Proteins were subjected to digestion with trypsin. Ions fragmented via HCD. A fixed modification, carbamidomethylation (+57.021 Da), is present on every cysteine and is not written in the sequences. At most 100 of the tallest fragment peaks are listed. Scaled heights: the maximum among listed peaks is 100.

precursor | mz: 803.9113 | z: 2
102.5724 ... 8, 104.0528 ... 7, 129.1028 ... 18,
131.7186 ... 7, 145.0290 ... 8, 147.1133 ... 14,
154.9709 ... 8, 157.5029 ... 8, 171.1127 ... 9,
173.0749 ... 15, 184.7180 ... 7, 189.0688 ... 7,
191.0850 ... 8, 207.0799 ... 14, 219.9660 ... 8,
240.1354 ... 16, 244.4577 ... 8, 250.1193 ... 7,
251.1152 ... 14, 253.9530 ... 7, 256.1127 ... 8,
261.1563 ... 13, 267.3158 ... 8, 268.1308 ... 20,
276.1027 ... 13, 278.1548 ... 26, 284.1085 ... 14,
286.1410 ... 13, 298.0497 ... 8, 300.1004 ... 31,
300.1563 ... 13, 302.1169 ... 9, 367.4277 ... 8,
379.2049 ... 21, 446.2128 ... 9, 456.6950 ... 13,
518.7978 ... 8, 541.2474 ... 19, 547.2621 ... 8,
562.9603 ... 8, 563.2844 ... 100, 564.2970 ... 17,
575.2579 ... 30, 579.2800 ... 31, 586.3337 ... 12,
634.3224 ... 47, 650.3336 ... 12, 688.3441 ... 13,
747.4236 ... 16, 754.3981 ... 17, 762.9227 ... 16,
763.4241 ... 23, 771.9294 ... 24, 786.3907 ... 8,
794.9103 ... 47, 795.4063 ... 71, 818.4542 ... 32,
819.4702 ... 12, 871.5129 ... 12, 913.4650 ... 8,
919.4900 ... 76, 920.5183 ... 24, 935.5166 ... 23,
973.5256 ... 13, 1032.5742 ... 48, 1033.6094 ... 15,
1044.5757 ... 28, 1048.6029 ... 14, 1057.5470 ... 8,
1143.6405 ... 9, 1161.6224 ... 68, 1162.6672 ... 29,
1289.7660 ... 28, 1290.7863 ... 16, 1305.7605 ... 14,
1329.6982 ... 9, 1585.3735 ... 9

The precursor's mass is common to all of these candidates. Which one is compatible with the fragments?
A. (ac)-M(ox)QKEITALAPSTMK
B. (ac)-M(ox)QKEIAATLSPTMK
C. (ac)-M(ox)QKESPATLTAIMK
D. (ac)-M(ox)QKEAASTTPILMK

Final answer: A, (ac)-M(ox)QKEITALAPSTMK. A count of matched b and y ions gives 13 for A, 11 for B, 7 for C and 7 for D.

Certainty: 95%
Other candidates: M(ox)QK(ac)EITALAPSTMK, 5%
Peak labels (best match): imm M 104.0528, y1-H2O 129.1028, y1 147.1133, internal PST-H2O 268.1308, y2 278.1548, internal PST 286.1410, b2-H2O 300.1004, y3 379.2049, b3 446.2128, y5 563.2844, b4 575.2579, y6 634.3224, b5 688.3441, y7 747.4236, precursor-H2O^2+ 794.9103, precursor-NH3^2+ 795.4063, y8 818.4542, y9 919.4900, b8 973.5256, y10 1032.5742, y11 1161.6224, b12 1329.6982